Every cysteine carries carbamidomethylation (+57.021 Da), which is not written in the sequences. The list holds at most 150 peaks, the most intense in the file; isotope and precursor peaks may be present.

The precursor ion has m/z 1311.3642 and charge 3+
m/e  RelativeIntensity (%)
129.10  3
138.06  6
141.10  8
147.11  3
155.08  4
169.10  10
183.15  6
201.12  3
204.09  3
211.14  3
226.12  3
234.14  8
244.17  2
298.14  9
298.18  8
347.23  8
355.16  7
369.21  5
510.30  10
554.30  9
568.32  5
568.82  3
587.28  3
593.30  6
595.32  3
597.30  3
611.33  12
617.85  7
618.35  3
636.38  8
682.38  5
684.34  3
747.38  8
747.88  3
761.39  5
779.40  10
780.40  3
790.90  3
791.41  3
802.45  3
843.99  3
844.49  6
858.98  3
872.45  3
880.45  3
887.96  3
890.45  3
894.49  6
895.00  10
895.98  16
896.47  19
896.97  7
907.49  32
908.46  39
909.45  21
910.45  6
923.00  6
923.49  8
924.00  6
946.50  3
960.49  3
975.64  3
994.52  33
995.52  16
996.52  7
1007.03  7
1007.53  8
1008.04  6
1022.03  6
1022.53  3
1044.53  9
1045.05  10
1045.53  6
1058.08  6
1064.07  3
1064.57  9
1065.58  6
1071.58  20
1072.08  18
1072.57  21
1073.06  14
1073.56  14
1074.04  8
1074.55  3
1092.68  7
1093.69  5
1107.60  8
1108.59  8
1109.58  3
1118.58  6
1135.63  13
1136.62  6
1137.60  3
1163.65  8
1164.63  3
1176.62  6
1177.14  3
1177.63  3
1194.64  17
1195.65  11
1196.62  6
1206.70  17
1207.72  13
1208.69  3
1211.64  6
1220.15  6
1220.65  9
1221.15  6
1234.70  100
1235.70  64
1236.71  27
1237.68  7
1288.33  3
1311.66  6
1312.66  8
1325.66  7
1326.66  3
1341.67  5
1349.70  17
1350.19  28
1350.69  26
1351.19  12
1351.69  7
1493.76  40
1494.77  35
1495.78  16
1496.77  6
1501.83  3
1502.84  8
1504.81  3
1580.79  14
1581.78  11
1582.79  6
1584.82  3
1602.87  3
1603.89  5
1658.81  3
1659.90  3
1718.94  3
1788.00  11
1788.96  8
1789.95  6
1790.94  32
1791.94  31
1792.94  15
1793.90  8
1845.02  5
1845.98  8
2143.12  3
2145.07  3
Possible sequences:
  APPLTRPMSLAVPGLTGGAGPAEPLSPAMSISPQATYLSK (confidence 99%)
Formula: C175H287N45O53S2 | Theoretical neutral mass: 3931.0587 Da | Cleavages seen: 24 of 39 | Organism: Homo sapiens | Stretches of unproven order: A1-P2, P3-R6, P7-A11, P13-L15, T16-G17, P21-A22, P24-L25, P27-A28, P33-Q34
Matched peaks: 129.10 is y1-H2O | 141.10 is a2 | 147.11 is y1 | 155.08 is int PG | 169.10 is b2 | 183.15 is int PL-CO | 201.12 is int SL | 211.14 is int PL | 226.12 is int PQ | 234.14 is y2 | 298.14 is int PAE | 298.18 is int PLS | 347.23 is y3 | 355.16 is int GPAE | 369.21 is int PGLT | 510.30 is y4 | 554.30 is y10^2 | 568.32 is b11^2 | 568.82 is b11^2 iso1 | 587.28 is int PAMSIS | 597.30 is int PLSPAM | 611.33 is y5 | 617.85 is b12^2 | 636.38 is b6 | 682.38 is y6 | 747.38 is y14^2 | 747.88 is y14^2 iso1 | 790.90 is y15^2 | 791.41 is y15^2 iso1 | 858.98 is b18^2 | 890.45 is y8-NH3 | 894.49 is b19^2 | 895.98 is y17^2 | 896.47 is y17^2 iso1 | 896.97 is y17^2 iso2 | 907.49 is y8 | 923.00 is b20^2 | 960.49 is y18^2 | 994.52 is y9 | 995.52 is y9 iso1 | 1007.03 is b22^2 | 1007.53 is b22^2 iso1 | 1008.04 is b22^2 iso2 | 1044.53 is y20^2 | 1071.58 is b23^2 | 1072.08 is b23^2 iso1 | 1072.57 is b23^2 iso2 | 1073.06 is y21^2 | 1073.56 is y21^2 iso1 | 1107.60 is y10 | 1118.58 is b11-NH3 | 1135.63 is b11 | 1136.62 is b11 iso1 | 1176.62 is b25^2 | 1194.64 is y11 | 1195.65 is y11 iso1 | 1206.70 is a12 | 1211.64 is b26-NH3^2 | 1220.15 is b26^2 | 1220.65 is b26^2 iso1 | 1221.15 is b26^2 iso2 | 1234.70 is b12 | 1235.70 is b12 iso1 | 1236.71 is b12 iso2 | 1325.66 is y12 | 1326.66 is y12 iso1 | 1349.70 is y28^2 | 1350.19 is y28^2 iso1 | 1350.69 is y28^2 iso2 | 1351.19 is y28^2 iso3 | 1493.76 is y14 | 1494.77 is y14 iso1 | 1495.78 is y14 iso2 | 1501.83 is b15 | 1504.81 is b32-NH3^2 | 1580.79 is y15 | 1659.90 is b17 | 1788.00 is b19 | 1790.94 is y17 | 1791.94 is y17 iso1 | 1792.94 is y17 iso2 | 1845.02 is b20 | 2145.07 is y21

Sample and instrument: The analysed material came from Homo sapiens. The sample: material: cell line; strain: SKOV3IP1. Digested with trypsin. The peptide ions were fragmented by HCD.